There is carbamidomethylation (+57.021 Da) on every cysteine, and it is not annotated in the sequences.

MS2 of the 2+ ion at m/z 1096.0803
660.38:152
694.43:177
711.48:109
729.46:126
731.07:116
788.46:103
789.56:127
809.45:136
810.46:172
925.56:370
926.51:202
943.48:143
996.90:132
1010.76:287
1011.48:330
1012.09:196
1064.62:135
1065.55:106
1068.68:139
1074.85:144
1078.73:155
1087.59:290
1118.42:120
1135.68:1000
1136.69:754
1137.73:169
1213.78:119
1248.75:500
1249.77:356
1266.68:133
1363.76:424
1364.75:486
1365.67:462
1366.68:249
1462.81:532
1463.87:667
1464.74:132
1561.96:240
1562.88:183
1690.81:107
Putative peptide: AEVQTTVVDLPIHQAWLDR [highly likely]
Elemental formula: C98H155N27O30 | Theoretical neutral mass: 2190.1433 Da | Error: +1.2 ppm | Bonds covered: 8 of 18 | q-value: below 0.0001 | Protein: ATP-dependent DNA helicase RecG (L860_02995, A0A9X5LWK1) | Observed mass: 2190.146 Da
Assignments: 660.38 y(5), 711.48 b(7)-H2O, 729.46 b(7), 788.46 y(6), 810.46 b(8)-H2O, 925.56 y(7), 943.48 b(9), 1135.68 y(9), 1136.69 y(9) iso1, 1248.75 y(10), 1249.77 y(10) iso1, 1266.68 b(12), 1363.76 y(11), 1462.81 y(12), 1561.96 y(13), 1562.88 y(13) iso1

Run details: The specimen is from Cutibacterium granulosum DSM 20700. The peptides come from proteins digested with trypsin. Spectra were recorded on Orbitrap Fusion Lumos using CID fragmentation. Low-resolution MS/MS; allow 0.5 m/z on fragment masses.